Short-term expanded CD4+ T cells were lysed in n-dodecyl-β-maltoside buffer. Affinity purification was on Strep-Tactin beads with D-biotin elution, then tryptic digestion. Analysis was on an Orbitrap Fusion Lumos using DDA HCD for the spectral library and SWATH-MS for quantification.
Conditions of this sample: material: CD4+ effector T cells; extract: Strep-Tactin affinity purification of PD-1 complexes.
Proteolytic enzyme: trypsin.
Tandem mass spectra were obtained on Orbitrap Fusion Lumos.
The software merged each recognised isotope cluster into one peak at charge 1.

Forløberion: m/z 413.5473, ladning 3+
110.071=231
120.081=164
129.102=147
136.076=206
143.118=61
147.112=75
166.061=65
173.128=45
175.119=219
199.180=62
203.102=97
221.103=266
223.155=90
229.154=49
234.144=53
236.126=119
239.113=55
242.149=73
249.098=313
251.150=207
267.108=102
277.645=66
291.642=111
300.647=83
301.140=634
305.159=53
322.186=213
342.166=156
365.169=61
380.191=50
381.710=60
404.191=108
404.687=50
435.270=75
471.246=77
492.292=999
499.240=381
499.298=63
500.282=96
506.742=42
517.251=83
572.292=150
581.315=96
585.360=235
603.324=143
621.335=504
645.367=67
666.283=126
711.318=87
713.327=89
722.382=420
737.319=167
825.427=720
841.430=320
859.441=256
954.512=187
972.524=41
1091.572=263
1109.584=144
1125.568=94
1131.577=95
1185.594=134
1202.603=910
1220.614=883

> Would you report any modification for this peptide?
No, there is none to report.

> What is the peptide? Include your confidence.
EHIHTEGLFR
Reliability: very high

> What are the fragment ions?
110.071 -> imm(H); 120.081 -> imm(F); 175.119 -> y1+; 223.155 -> int. HI-CO; 239.113 -> a2+; 249.098 -> b2-H2O+; 251.150 -> int. HI; 267.108 -> b2+; 300.647 -> b5-H2O++; 305.159 -> y2-NH3+; 322.186 -> y2+; 365.169 -> b6-H2O++; 380.191 -> b3+; 435.270 -> y3+; 492.292 -> y4+; 499.240 -> b4-H2O+; 517.251 -> b4+; 603.324 -> y5-H2O+; 621.335 -> y5+; 722.382 -> y6+; 841.430 -> y7-H2O+; 859.441 -> y7+; 954.512 -> y8-H2O+; 972.524 -> y8+; 1091.572 -> y9-H2O+; 1109.584 -> y9+

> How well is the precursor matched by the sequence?
Error -0.2 ppm vs. calculated m/z 413.5474.